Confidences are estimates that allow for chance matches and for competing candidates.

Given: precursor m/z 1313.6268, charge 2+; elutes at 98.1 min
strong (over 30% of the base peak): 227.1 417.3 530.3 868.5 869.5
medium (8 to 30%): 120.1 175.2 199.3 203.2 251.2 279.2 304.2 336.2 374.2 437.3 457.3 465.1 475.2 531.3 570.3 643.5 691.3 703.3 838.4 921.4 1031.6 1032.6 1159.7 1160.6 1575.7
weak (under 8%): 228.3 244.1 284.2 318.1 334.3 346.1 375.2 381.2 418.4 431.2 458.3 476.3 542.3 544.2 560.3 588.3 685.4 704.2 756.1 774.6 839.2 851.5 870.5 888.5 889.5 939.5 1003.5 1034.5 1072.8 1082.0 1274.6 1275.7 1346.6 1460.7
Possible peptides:
  FMGEPEFTIDNADQYPQILLER - firm, 99%
Mods: none
Elemental formula: C118H176N28O38S
Cleavages seen: 15 of 21
Precursor neutral mass: 2625.239 Da
Annotation: {"175.2": "y1", "304.2": "y2", "417.3": "y3", "530.3": "y4", "643.5": "y5", "868.5": "y7", "1031.6": "y8", "1159.7": "y9", "1274.6": "y10", "279.2": "b2", "336.2": "b3", "465.1": "b4", "691.3": "b6", "838.4": "b7", "939.5": "b8", "851.5": "y7-NH3", "318.1": "b3-H2O", "544.2": "b5-H2O", "921.4": "b8-H2O", "1034.5": "b9-H2O", "251.2": "a2", "437.3": "a4", "418.4": "y3+i", "531.3": "y4+i", "839.2": "b7+i", "869.5": "y7+i", "1160.6": "y9+i", "1275.7": "y10+i"}

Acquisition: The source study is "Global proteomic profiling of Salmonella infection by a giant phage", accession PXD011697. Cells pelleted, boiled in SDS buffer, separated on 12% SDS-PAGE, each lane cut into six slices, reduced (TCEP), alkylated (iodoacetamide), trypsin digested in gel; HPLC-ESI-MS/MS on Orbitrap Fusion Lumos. The sample was digested using trypsin. The mass spectrometer used for acquisition was Orbitrap Fusion Lumos. Fragments were measured at unit resolution, so match them within 0.5 m/z.